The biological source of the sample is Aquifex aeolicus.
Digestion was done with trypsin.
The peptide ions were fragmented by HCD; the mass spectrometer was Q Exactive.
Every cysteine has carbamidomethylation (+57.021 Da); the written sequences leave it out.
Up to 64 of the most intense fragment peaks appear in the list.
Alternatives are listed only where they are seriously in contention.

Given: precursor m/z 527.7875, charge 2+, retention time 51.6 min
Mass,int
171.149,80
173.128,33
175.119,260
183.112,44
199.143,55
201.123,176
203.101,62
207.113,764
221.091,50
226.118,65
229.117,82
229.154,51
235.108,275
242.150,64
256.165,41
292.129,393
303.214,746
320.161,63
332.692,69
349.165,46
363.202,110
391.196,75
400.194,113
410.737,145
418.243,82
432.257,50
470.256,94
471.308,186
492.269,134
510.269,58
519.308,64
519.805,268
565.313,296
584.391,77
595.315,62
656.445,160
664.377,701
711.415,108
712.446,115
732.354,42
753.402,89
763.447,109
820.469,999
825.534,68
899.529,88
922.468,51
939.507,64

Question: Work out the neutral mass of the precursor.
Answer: From (m/z − 1.00728) × 2 we get 1053.560 Da.

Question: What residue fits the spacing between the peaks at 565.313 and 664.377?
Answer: Gap of 99.064 observed, consistent with residue mass 99.068 for valine (V).

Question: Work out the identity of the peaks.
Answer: 175.119 y1, 303.214 y2, 418.243 y3, 565.313 y4, 664.377 y5, 332.692 y5(2+), 763.447 y6, 820.469 y7, 410.737 y7(2+), 492.269 y8(2+), 235.108 b2, 292.129 b3, 391.196 b4, 207.113 a2, 363.202 a4, 171.149 int(VV-CO), 199.143 int(VV), 221.091 int(YG), 256.165 int(GVV), 320.161 int(YGV)

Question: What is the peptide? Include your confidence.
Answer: AYGVVFDKR, probability 0.99
Probably co-isolated: RGADVIVIGR/2 at m/z 528.32, with 400.194 b4, 656.445 y6, 711.415 b7, 899.529 y9